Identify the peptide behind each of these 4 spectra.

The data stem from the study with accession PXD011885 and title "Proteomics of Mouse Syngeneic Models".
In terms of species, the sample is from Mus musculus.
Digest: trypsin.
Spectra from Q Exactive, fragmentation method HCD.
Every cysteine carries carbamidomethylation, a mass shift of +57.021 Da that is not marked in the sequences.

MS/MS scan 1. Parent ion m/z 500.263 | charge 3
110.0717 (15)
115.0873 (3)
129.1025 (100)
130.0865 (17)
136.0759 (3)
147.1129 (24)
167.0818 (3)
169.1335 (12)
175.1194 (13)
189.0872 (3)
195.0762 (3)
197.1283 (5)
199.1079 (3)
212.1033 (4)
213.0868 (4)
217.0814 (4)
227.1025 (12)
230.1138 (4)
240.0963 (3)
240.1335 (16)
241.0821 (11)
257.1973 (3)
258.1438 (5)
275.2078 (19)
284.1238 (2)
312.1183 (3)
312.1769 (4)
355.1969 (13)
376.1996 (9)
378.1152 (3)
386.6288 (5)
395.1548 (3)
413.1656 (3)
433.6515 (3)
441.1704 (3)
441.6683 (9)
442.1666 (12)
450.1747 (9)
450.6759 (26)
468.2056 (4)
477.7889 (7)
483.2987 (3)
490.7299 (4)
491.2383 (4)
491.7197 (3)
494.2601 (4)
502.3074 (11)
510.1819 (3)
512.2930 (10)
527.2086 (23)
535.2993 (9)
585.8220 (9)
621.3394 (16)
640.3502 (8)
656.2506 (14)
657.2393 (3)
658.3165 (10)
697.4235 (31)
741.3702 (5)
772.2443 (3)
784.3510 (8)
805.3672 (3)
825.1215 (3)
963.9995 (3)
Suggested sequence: QEATDEKPVPEKK - firm, 99%
Cleavages seen: 7 of 12 | Source protein: Proliferation marker protein Ki-67 (Mki67, E9PVX6) | Residues: 2958-2970 | Order taken from the database: Q1-E2, E6-K7, P8-E11
Fragment ions: y1-H2O 129.1025, y1-NH3 130.0865, y1 147.1129, a2 230.1138, b2-H2O 240.0963, b2-NH3 241.0821, y2-H2O 257.1973, y2 275.2078, b3-NH3 312.1183, EKP internal 355.1969, b4-NH3 413.1656, y8^2 477.7889, parent-H2O^3 494.2601, b5-H2O 527.2086, y9^2 535.2993, y10^2 585.8220, y11^2 621.3394, b6-H2O 656.2506, b6-NH3 657.2393, y6 697.4235, b7-H2O 784.3510

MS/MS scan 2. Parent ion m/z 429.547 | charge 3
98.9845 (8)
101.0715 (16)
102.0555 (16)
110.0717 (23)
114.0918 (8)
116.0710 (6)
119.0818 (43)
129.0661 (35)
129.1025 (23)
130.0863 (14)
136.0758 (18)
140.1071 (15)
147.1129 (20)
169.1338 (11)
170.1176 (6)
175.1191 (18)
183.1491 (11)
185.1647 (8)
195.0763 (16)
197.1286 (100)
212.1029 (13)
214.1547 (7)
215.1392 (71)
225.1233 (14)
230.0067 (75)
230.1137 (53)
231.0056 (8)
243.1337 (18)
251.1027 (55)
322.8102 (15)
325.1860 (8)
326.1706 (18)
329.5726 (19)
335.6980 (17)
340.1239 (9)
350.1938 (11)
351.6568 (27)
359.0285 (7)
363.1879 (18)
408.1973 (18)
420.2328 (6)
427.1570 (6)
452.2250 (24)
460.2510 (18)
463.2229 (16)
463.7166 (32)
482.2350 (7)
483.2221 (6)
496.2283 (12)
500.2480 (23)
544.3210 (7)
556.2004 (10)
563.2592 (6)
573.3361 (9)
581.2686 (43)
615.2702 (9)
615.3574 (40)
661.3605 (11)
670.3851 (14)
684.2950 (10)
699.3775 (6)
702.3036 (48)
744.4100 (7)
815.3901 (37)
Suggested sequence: EITQISDHSEK - firm, 99%
Cleavages seen: 7 of 10 | Source protein: Proliferation marker protein Ki-67 (Mki67, E9PVX6) | Residues: 2866-2876 | Order taken from the database: E1-I2, T3-Q4, S9-E10
Fragment ions: imm Q 101.0715, a1 102.0555, imm H 110.0717, y1-H2O 129.1025, y1-NH3 130.0863, y1 147.1129, a2 215.1392, b2-H2O 225.1233, b2 243.1337, b3-H2O 326.1706, SDH internal 340.1239, y6^2 351.6568, y3 363.1879, y7^2 408.1973, SDHS internal 427.1570, y8-H2O^2 463.2229, y8-NH3^2 463.7166, y4-H2O 482.2350, y4-NH3 483.2221, y4 500.2480, y5 615.2702, y6-H2O 684.2950, y6 702.3036, y7 815.3901

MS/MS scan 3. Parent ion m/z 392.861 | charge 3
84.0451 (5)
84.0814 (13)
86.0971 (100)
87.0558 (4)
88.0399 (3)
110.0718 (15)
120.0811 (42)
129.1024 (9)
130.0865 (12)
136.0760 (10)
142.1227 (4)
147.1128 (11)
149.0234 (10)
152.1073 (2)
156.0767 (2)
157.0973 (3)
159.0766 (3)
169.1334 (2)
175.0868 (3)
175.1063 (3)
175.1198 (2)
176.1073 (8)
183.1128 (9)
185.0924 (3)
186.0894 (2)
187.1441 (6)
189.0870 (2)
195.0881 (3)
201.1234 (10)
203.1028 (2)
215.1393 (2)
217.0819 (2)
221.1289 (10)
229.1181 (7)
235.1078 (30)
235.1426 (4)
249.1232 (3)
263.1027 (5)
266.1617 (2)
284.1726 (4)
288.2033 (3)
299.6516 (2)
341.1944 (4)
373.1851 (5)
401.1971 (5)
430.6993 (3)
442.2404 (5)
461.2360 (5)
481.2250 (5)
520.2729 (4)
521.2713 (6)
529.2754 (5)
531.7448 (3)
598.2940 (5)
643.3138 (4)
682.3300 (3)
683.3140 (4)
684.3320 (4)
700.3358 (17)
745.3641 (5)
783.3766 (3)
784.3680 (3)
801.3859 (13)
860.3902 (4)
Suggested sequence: LDFTGNSTGHK - firm, 99%
Cleavages seen: 9 of 10 | Source protein: Proliferation marker protein Ki-67 (Mki67, E9PVX6) | Residues: 1300-1310 | Order taken from the database: L1-D2
Fragment ions: imm K-NH3 84.0814, imm L/I 86.0971, imm N 87.0558, imm D 88.0399, imm H 110.0718, imm F 120.0811, y1-H2O 129.1024, y1-NH3 130.0865, y1 147.1128, TG internal 159.0766, ST internal 189.0870, GH internal 195.0881, a2 201.1234, FT-CO internal 221.1289, b2 229.1181, DF-CO internal 235.1078, FT internal 249.1232, DF internal 263.1027, y2-H2O 266.1617, y2 284.1726, y3 341.1944, y8^2 401.1971, y4 442.2404, y5 529.2754, y6 643.3138, y7-H2O 682.3300, y7-NH3 683.3140, y7 700.3358, y8-H2O 783.3766, y8-NH3 784.3680, y8 801.3859
Probably mixed in: LTTDFHNAEK/3 at m/z 392.53, with b2 215.1393, y4 461.2360, y5 598.2940, y6 745.3641, y7 860.3902

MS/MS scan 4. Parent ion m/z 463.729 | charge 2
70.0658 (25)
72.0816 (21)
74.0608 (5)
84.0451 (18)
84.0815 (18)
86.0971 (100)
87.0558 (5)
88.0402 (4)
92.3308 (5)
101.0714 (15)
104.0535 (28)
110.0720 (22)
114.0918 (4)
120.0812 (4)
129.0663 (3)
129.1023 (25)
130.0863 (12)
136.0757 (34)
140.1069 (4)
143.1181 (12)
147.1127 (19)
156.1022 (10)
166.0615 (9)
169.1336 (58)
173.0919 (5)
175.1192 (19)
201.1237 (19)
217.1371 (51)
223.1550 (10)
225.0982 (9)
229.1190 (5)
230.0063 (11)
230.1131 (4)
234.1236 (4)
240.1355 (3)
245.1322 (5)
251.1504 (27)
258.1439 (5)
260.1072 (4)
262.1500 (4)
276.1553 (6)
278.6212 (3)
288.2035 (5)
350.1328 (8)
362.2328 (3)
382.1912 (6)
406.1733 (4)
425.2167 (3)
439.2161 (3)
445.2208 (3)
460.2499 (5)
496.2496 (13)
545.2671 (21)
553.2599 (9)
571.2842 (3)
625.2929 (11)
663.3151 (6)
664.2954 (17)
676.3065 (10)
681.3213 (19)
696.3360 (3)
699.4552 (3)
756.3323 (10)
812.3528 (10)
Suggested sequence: LMQNYEK as its M+1 isotope - good, 90% or IHMPGESR - speculative, 5%
More than one peptide fits the precursor and some of the fragments.
Cleavages seen: 6 of 6 | Order taken from the database: none
Fragment ions (first sequence): imm E-H2O 84.0451, imm K-NH3 84.0815, imm L/I 86.0971, imm N 87.0558, imm Q 101.0714, imm M 104.0535, y1-H2O 129.1023, y1-NH3 130.0863, imm Y 136.0757, y1 147.1127, a2 217.1371, b2 245.1322, y2-H2O 258.1439, y2 276.1553, QNY internal 406.1733, y3 439.2161, y4 553.2599, y5-H2O 663.3151, y5-NH3 664.2954, y5 681.3213, y6 812.3528